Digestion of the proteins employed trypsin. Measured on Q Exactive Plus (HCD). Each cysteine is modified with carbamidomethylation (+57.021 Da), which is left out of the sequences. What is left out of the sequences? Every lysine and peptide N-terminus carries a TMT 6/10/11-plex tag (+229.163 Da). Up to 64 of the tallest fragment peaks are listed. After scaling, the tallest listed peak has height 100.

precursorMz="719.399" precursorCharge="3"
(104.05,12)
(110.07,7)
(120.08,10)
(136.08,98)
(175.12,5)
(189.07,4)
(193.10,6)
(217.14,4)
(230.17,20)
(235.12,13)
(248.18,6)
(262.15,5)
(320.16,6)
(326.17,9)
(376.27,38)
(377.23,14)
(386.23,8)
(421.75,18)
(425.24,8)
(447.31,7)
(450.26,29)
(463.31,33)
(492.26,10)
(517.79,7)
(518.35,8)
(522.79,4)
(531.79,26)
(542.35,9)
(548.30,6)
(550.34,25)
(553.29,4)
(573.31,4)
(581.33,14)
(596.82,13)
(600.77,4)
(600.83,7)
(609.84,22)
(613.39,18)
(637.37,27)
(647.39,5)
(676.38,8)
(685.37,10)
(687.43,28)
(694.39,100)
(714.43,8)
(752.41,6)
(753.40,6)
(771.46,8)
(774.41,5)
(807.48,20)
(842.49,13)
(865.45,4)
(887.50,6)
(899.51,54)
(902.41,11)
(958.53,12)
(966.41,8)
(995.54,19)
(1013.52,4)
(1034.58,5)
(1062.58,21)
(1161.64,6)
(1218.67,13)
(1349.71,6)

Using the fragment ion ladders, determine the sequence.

The precursor is at m/z 719.399, its charge is 3+, and its neutral mass is 2155.175 Da.

In the y series, reading runs from the C-terminus and begins at water plus a proton (19.018):
y1 376.27: +357.25 = K(+229.16)
y2 463.31: +87.04 = S
y3 550.34: +87.03 = S
y4 637.37: +87.03 = S
y5 694.39: +57.02 = G
y6 807.48: +113.09 = L/I
y8 995.54: +188.06 = a gap consistent with G + M, or S + T
What is left from the last y ion to MH+: 1160.64 = an unread stretch

The b ladder begins at 1.007 (a proton) and is read from the N-terminus:
b(n) 542.35: +541.34 = an unread stretch
b(n) 613.39: +71.04 = A
b(n) 714.43: +101.04 = T
b(n) 771.46: +57.03 = G
b(n) 842.49: +71.03 = A
b(n) 899.51: +57.02 = G
b(n) 1062.58: +163.07 = Y
b(n) 1161.64: +99.06 = V
b(n) 1218.67: +57.03 = G
b(n) 1349.71: +131.04 = M

Reading, N- to C-terminus: <gap 541.34>ATGAGYVGMLGSSSK (unresolved stretches are given as masses). Mass does not tell L from I, so L stands for either.

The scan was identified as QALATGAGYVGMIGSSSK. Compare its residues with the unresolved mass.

541.34: (+229.16)-QAL, 541.343 by calculation
Peptide mass: 2155.171 Da (calculated).

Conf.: 99%
Fragment annotation: 376.27 y1 +K | 463.31 y2 +S | 550.34 y3 +S | 637.37 y4 +S | 694.39 y5 +G | 807.48 y6 +I | 995.54 y8 +GM | 542.35 b3 +QAL | 613.39 b4 +A | 714.43 b5 +T | 771.46 b6 +G | 842.49 b7 +A | 899.51 b8 +G | 1062.58 b9 +Y | 1161.64 b10 +V | 1218.67 b11 +G | 1349.71 b12 +M | 676.38 y5-H2O | 1034.58 a9 | 189.07 internal GM | 320.16 internal GYV | 104.05 immonium M | 136.08 immonium Y | 230.17 whole tag